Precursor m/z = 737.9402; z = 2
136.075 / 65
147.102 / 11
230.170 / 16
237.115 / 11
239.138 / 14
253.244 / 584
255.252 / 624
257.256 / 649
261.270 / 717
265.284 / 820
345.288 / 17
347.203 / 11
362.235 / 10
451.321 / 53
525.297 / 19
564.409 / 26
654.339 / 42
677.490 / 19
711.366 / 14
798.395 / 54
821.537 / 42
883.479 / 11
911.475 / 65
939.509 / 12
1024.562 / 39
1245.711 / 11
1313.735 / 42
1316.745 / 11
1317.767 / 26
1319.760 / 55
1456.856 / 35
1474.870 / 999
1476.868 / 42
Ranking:
- (+304.21)-GYEGSLIK(+304.21) | 90%
Theoretical neutral mass: 1473.8688 Da; Precursor mass error: -2.0 ppm; Bond coverage: 7 of 7; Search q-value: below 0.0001; Precursor neutral mass: 1473.866 Da
Annotated peaks: y1 (451.321); y2 (564.409); y3 (677.490); y5 (821.537); b1 (362.235); b2 (525.297); b3 (654.339); b4 (711.366); b5 (798.395); b6 (911.475); b7 (1024.562); a6 (883.479); prec (1474.870); imm. Y (136.075)

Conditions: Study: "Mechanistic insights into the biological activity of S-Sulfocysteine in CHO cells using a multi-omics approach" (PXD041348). The sample was obtained from Cricetulus griseus. Experimental condition: run type: fraction series; strain: CHO-K1 GS; material: cells; extract: tryptic peptides, high pH reversed-phase fraction; fraction: fraction 3. Digestion was done with trypsin. Acquired on timsTOF Pro.